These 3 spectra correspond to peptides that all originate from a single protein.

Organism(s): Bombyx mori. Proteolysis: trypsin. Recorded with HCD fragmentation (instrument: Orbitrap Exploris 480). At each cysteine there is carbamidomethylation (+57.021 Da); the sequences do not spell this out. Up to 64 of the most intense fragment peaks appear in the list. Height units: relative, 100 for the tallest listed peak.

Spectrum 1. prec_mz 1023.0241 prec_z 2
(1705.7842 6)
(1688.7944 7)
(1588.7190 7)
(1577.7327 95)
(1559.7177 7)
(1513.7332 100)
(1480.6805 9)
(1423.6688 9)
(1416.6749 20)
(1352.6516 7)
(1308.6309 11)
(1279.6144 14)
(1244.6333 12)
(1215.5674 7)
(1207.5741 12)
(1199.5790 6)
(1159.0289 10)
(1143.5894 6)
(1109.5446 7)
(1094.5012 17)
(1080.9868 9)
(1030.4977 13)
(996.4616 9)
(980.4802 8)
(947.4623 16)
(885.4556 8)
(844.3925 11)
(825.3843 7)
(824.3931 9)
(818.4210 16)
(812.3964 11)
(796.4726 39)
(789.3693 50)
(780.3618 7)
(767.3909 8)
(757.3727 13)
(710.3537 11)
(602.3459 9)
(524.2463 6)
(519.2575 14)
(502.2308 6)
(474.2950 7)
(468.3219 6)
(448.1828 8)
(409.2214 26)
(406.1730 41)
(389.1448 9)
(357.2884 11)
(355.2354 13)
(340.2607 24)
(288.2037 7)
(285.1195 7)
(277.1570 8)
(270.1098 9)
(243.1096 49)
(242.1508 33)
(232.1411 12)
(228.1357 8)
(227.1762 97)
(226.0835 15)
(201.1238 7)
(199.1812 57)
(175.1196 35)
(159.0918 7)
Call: LLLQPGDTLM[Oxidation]ESEQWIR (confidence 0.99)
Assigned peaks:
175.12 y1 +R
288.20 y2 +I
602.35 y4 +QW
818.42 y6 +SE
947.46 y7 +E
1094.50 y8 +M[Oxidation]
1207.57 y9 +L
1308.63 y10 +T
1423.67 y11 +D
1480.68 y12 +G
1577.73 y13 +P
789.37 y13++
1705.78 y14 +Q
227.18 b2 +LL
340.26 b3 +L
468.32 b4 +Q
1030.50 y8-CH4SO
1143.59 y9-CH4SO
1244.63 y10-CH4SO
1416.67 y12-CH4SO
1513.73 y13-CH4SO
1559.72 y13-H2O
757.37 y13-CH4SO++
780.36 y13-H2O++
844.39 y14-H2O++
199.18 a2
242.15 int. LQ
270.11 int. PGD
355.24 int. LLQ
159.09 imm. W

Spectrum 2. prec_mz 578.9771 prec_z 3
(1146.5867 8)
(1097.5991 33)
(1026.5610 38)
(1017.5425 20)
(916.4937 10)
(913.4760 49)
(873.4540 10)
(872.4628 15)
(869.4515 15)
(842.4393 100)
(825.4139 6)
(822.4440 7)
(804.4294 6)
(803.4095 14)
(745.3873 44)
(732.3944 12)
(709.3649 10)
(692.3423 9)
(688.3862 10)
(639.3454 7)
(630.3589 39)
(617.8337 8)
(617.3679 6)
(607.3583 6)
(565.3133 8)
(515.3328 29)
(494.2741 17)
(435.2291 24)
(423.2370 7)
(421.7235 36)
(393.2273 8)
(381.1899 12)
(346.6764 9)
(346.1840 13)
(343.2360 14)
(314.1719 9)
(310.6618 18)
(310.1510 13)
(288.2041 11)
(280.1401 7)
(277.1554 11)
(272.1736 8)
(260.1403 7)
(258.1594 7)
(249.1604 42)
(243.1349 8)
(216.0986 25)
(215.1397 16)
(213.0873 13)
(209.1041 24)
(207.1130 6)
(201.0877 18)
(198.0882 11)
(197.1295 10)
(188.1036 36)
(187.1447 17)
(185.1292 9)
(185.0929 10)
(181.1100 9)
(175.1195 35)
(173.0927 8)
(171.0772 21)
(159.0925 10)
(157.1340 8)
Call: NTLTAHALAPDDNILR (confidence 0.99)
Assigned peaks:
175.12 y1 +R
288.20 y2 +L
515.33 y4 +NI
630.36 y5 +D
745.39 y6 +D
842.44 y7 +P
421.72 y7++
913.48 y8 +A
1026.56 y9 +L
1097.60 y10 +A
617.83 y11++ +H
216.10 b2 +NT
709.36 b7
822.44 b8 +L
825.41 y7-NH3
198.09 b2-H2O
310.66 b6-H2O++
692.34 b7-NH3
346.18 b7-H2O++
346.68 b7-NH3++
188.10 a2
157.13 int. AL-CO
173.09 int. TA
181.11 int. AH-CO
185.09 int. PD-CO
185.13 int. AL
187.14 int. TL-CO
197.13 int. TL-H2O
209.10 int. AH
213.09 int. PD
215.14 int. TL
280.14 int. AHA
310.15 int. TAH
381.19 int. TAHA
393.23 int. AHAL
423.24 int. LTAH
Probable co-eluting peptide: YLAELETLDCGKPVK [z=3] - b2 277.16, y3 343.24, y6 688.39, y7 803.41, y8 916.49, y9 1017.54, y10 1146.59

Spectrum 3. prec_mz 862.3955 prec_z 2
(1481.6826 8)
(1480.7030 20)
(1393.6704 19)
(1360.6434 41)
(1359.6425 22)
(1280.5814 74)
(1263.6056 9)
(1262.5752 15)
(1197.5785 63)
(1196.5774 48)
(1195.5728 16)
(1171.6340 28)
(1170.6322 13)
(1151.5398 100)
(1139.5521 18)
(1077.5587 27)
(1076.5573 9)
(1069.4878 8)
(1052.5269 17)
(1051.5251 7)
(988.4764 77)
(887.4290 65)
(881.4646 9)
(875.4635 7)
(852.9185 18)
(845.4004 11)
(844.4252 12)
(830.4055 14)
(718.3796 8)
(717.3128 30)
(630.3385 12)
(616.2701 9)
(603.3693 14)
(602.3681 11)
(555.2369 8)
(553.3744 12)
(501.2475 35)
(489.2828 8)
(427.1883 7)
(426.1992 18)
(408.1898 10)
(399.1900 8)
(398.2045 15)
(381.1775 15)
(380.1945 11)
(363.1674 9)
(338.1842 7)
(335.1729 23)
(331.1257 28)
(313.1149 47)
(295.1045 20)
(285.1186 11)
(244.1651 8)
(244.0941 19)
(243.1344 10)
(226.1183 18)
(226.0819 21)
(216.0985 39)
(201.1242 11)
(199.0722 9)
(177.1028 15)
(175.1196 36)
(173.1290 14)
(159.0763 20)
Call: ENSLEYTGITDYYR (confidence 0.99)
Assigned peaks:
175.12 y1 +R
338.18 y2 +Y
501.25 y3 +Y
616.27 y4 +D
830.41 y6 +IT
887.43 y7 +G
988.48 y8 +T
1151.54 y9 +Y
1280.58 y10 +E
1393.67 y11 +L
1480.70 y12 +S
244.09 b2 +EN
331.13 b3 +S
1262.58 y10-H2O
226.08 b2-H2O
313.11 b3-H2O
426.20 b4-H2O
427.19 b4-NH3
555.24 b5-H2O
216.10 a2
159.08 int. TG
173.13 int. SL-CO
201.12 int. SL
243.13 int. LE

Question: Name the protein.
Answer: Angiotensin-converting enzyme (A0A8R2LUS0).

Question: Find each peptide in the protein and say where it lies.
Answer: NTLTAHALAPDDNILR (88-103), LLLQPGDTLMESEQWIR (108-124), ENSLEYTGITDYYR (561-574).

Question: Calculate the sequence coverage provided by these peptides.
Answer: They cover 47 of 718 residues (7%).